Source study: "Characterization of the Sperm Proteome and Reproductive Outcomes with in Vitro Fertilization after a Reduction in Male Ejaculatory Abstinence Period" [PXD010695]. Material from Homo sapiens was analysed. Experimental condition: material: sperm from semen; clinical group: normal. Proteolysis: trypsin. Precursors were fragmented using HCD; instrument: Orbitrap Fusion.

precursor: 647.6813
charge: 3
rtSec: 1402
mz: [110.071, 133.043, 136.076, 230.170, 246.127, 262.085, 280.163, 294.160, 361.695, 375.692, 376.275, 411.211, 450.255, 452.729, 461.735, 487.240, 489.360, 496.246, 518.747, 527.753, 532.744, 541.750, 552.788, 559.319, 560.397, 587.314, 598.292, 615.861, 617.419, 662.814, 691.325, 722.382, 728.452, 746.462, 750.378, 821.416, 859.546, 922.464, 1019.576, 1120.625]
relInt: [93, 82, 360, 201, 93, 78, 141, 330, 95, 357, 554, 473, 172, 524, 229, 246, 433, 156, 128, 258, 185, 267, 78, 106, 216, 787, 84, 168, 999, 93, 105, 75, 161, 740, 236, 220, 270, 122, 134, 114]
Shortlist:
* [+229.1629]-GYHYATC[+57.0215]LEGALK[+229.1629] - 99%
Molecular formula: C82[13C]8H139N19[15N]2O24S; Calculated mass: 1940.0232 Da; Precursor error: -0.6 ppm; Backbone bonds with an ion: 11 of 12; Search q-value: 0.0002; Protein match: Glutamine--fructose-6-phosphate aminotransferase [isomerizing] 1 (GFPT1, Q06210); Location: 564-576; Protein's organism: Homo sapiens; Neutral mass: 1940.022 Da; Order taken from the database: G1-Y2
Assigned peaks: {"617.419": "y4", "587.314": "b3", "746.462": "y5", "376.275": "y1", "452.729": "b6-H2O 2+", "411.211": "b5 2+", "489.360": "y2", "136.076": "imm(Y)", "375.692": "b4 2+", "294.160": "b3 2+", "859.546": "y6", "541.750": "b7 2+", "750.378": "b4", "461.735": "b6 2+", "821.416": "b5", "560.397": "y3", "230.170": "intact tag", "532.744": "b7-H2O 2+", "450.255": "b2", "728.452": "y5-H2O", "1019.576": "y7", "922.464": "b6", "1120.625": "y8", "559.319": "a3", "691.325": "b10 2+", "110.071": "imm(H)", "662.814": "b9 2+", "598.292": "b8 2+", "133.043": "imm(C(cam))", "262.085": "int. TC[+57.0215]", "722.382": "a4"}